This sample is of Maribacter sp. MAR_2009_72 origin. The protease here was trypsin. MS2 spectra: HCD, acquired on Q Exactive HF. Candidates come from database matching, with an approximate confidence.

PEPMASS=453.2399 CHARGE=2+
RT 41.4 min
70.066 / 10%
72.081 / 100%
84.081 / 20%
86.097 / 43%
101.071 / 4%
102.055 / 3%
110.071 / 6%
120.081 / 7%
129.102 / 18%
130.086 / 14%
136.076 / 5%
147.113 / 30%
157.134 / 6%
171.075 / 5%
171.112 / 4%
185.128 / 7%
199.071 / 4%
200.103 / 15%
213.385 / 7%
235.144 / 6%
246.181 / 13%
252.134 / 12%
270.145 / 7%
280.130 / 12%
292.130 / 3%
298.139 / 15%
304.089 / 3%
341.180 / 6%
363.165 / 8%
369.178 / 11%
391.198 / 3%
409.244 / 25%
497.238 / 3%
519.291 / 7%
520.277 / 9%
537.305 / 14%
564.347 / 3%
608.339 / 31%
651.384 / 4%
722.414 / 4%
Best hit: (-17.03)-QSVAQYVK
Probability: 99%
Alternatives: -
Chemical formula: C41H64N10O13
Calculated mass: 904.4654 Da
Error: -0.2 ppm
Bonds covered: 6 of 7
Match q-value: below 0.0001
Residues whose order the peaks leave open: Q1-S2
Matched peaks: V immonium at 72.081, y(5) at 608.339, y(1) at 147.113, y(3) at 409.244, K-NH3 immonium at 84.081, y(1)-H2O at 129.102, b(3) at 298.139, int. AQ at 200.103, y(4) at 537.305, y(1)-NH3 at 130.086, y(2) at 246.181, b(3)-H2O at 280.130, b(4) at 369.178, y(4)-NH3 at 520.277, int. AQY at 363.165, y(4)-H2O at 519.291, a(3) at 270.145, a(4) at 341.180, a(2) at 171.075, Y immonium at 136.076, int. VA at 171.112, Q immonium at 101.071, b(2) at 199.071, int. QYV at 391.198, b(5) at 497.238, int. QY at 292.130